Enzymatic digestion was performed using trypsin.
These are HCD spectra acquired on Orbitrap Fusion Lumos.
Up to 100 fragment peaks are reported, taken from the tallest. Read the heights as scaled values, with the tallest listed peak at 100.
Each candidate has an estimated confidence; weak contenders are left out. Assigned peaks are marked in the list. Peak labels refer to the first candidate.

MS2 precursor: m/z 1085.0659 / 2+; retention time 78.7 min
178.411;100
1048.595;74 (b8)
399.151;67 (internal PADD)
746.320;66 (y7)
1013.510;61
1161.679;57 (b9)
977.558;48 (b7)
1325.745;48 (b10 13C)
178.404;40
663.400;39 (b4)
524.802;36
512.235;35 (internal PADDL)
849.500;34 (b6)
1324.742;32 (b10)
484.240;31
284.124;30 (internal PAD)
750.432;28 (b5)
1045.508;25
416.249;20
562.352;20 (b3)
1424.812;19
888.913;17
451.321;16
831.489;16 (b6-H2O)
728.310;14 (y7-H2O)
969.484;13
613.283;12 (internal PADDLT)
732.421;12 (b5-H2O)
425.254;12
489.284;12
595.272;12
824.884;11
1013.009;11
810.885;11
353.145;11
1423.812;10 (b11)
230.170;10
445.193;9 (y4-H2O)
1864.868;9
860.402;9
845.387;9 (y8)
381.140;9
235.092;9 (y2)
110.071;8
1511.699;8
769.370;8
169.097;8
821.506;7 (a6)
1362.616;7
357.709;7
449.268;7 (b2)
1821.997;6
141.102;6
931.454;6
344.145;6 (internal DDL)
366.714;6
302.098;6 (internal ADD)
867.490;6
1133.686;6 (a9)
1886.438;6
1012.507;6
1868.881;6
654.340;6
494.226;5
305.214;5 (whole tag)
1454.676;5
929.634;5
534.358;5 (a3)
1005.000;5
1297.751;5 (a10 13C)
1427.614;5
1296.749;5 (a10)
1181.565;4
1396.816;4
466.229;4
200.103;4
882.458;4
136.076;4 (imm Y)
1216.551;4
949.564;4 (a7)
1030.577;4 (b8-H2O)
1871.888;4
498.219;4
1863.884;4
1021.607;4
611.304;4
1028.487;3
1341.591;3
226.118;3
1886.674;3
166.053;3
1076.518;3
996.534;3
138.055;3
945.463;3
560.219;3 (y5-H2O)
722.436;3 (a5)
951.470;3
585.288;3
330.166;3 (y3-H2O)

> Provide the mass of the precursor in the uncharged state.
The calculation (m/z − 1.00728) × 2 returns 2168.117 Da.

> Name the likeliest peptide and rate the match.
[+304.2071]-GSITSVQAIYVPADDLTD (confident, 99%)

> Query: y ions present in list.
y2, y7 and y8.